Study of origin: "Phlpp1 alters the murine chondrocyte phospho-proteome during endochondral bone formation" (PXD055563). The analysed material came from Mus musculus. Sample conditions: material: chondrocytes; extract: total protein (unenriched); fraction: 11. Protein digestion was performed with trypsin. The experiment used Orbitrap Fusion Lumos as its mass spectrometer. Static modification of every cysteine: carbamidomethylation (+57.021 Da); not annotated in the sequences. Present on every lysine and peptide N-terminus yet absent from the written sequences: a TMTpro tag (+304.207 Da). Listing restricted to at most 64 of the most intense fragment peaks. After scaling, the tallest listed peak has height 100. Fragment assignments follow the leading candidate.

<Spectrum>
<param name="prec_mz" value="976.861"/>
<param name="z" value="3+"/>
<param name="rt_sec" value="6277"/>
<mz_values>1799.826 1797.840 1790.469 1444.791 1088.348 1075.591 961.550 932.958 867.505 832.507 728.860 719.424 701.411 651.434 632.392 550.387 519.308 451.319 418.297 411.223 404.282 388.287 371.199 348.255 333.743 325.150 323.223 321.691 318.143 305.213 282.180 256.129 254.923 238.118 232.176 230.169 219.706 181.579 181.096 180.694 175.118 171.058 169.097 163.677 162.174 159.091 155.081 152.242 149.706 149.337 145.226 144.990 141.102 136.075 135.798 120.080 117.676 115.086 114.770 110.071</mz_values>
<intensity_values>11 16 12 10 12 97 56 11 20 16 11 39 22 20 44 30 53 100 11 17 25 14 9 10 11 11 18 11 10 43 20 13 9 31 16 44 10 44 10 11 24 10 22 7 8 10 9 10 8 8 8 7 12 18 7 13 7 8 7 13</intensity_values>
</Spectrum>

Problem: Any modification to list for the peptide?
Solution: None to report.

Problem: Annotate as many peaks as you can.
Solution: Y immonium = 136.08, int PA-CO = 141.10, int PG = 155.08, int PA = 169.10, int PGT-H2O = 238.12, int PGT = 256.13, int PAL = 282.18, intact tag = 305.21, b1+ = 404.28, int PALE = 411.22, y1+ = 451.32, b2+ = 519.31, y2+ = 550.39, b3+ = 632.39, y3+ = 651.43, b4-H2O+ = 701.41, b4+ = 719.42, b5+ = 832.51, y5+ = 867.51, b6+ = 961.55, b7+ = 1075.59

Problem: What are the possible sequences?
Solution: VDISLENPGTSPALEAYSETVK (firm)

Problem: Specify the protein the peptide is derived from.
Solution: Integrin alpha-2 (Itga2, Q62469), residues 755 to 776.